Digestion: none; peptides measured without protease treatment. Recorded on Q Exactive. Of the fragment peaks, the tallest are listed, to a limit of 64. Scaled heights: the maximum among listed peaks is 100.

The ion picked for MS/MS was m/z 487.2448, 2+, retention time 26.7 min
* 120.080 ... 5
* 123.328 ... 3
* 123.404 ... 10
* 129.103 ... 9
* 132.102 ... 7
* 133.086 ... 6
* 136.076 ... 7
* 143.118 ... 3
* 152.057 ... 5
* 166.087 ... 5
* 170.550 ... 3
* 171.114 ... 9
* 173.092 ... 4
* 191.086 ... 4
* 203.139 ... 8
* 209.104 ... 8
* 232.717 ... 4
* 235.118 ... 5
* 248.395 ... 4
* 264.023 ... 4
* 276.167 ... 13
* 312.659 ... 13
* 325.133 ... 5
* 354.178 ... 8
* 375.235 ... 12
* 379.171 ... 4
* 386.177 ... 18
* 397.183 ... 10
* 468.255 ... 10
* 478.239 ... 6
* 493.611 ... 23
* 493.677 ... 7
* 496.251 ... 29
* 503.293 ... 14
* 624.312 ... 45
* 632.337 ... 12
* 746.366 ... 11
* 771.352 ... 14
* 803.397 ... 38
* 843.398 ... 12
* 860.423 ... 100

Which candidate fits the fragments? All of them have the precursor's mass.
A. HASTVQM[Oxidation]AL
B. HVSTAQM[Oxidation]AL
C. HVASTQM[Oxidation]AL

The answer is HASTVQM[Oxidation]AL, option A.

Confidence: firm, 99%
Fragment assignments:
m/z 132.102: y_1+
m/z 203.139: y_2+
m/z 478.239: y_4+
m/z 209.104: b_2+
m/z 397.183: b_4+
m/z 496.251: b_5+
m/z 624.312: b_6+
m/z 312.659: b_6++
m/z 771.352: b_7+
m/z 386.177: b_7++
m/z 379.171: b_4-H2O+
m/z 468.255: a_5+